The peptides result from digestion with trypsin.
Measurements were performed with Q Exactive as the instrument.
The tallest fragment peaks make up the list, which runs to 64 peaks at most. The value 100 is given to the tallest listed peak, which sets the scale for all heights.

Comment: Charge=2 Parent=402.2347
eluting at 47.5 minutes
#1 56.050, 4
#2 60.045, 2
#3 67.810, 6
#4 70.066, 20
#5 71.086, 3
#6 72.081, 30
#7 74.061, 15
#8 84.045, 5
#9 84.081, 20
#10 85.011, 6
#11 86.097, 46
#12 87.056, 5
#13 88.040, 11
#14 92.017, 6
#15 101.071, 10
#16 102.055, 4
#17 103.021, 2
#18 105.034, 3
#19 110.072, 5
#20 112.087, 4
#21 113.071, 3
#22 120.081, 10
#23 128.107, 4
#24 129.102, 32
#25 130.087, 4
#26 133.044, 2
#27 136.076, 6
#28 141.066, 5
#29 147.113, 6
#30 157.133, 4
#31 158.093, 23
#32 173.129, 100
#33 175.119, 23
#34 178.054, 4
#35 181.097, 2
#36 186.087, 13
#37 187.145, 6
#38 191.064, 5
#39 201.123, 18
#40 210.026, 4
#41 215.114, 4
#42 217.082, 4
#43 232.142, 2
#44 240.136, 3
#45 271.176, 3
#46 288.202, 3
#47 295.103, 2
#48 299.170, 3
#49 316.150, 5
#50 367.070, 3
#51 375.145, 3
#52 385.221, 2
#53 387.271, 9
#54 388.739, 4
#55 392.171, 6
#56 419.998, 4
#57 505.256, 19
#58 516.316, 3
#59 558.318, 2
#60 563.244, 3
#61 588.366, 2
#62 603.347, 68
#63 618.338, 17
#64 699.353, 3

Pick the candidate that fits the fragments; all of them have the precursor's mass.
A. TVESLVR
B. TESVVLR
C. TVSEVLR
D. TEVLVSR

C
Matching b and y ions: 4 for A, 3 for B, 6 for C and 1 for D.

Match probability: 0.95
Interpreted peaks:
ion	m/z
a2	173.129
y5	603.347
Imm-L/I	86.097
Imm-V	72.081
y1	175.119
y1-NH3	158.093
b2	201.123
a1	74.061
y3	387.271
Imm-E-H2O	84.045
int. VSE	316.150
Imm-E	102.055
Imm-R-NH3	112.087
int. SE	217.082
y2-NH3	271.176
y2	288.202
y4	516.316
Imm-S	60.045
Probably co-isolated: NALLC[Carbamidomethyl]GR [z=2] - b2 186.087, y2 232.142, b3 299.170, y3 392.171, y4 505.256, y5 618.338